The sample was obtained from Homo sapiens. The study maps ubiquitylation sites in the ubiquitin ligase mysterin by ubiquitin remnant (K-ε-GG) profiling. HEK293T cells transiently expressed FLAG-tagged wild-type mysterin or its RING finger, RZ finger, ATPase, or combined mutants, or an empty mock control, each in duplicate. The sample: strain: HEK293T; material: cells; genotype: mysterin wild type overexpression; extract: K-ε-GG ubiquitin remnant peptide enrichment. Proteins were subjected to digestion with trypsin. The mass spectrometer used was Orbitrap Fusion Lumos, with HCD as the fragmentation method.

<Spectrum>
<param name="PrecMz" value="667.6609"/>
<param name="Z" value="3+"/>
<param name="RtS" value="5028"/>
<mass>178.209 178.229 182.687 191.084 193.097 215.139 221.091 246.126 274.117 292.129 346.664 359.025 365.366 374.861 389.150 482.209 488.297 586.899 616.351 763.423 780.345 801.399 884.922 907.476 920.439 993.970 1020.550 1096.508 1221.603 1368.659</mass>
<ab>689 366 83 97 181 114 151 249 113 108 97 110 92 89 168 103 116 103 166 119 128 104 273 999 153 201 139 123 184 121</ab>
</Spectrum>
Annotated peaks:
488.30,y3
616.35,y4
763.42,y5
907.48,y7
1020.55,y8
274.12,b2
389.15,b3
780.35,b6
246.13,a2
292.13,internal-GSF
Best candidate: C[+57.0215]LDMIFNSIGSFQAK[+114.0429]R - 99%
Modifications: carbamidomethylation on C1 and a diglycine remnant of ubiquitin on K15 | Formula: C86H137N25O26S2 | Error: +0.0 ppm | Intensity explained: 40% | Protein: Kinesin-like protein KIF23 (KIF23, Q02241) | Protein positions: 135-150 | Measured neutral mass: 1999.961 Da | Residues whose order the peaks leave open: C1-L2, M4-F6, N7-S8, G10-S11, A14-R16